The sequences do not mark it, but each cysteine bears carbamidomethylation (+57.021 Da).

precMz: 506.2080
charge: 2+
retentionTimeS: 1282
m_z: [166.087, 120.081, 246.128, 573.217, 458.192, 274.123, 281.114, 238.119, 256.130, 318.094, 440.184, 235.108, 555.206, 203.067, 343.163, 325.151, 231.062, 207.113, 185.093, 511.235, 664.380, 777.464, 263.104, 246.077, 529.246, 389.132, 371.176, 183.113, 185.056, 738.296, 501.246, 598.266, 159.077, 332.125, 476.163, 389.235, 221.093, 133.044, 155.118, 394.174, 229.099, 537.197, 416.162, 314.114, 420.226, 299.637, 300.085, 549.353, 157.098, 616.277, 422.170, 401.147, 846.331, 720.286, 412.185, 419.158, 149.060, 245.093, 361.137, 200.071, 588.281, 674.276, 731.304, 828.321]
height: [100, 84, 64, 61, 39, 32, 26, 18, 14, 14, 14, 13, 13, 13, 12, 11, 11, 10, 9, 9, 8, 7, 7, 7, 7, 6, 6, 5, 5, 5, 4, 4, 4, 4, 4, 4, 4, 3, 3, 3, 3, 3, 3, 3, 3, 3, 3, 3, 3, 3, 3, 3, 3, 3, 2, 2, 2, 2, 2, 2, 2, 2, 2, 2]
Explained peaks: y1 (166.087), Imm-F (120.081), a2 (246.128), int(PSASDD) (573.217), int(PSASD) (458.192), b2 (274.123), y2 (281.114), int(PSA-H2O) (238.119), int(PSA) (256.130), int(SDD) (318.094), int(SD) (203.067), int(PSAS) (343.163), int(DD) (231.062), int(PS) (185.093), b5-H2O (511.235), y2-H2O (263.104), b5 (529.246), int(ASDD) (389.132), b3 (371.176), int(SD-H2O) (185.056), y7 (738.296), a5 (501.246), b6-H2O (598.266), int(SA) (159.077), a1 (133.044), int(SDD-H2O) (300.085), int(PS-CO) (157.098), b6 (616.277), b8 (846.331), y7-H2O (720.286), int(SASD) (361.137), a6 (588.281), b7 (731.304), b8-H2O (828.321)
Best hit: CLPSASDDF
Reliability: 99%
Mods: only the fixed ones
Elemental formula: C42H62N10O17S
Theoretical neutral mass: 1010.4015 Da
Explained intensity: 79%
From protein: Chymotrypsinogen A (P00766)
Observed mass: 1010.401 Da

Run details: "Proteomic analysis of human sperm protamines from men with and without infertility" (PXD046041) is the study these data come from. Taxonomy: Homo sapiens. Digestion protease: chymotrypsin. Mass spectrometer: Orbitrap Fusion Lumos.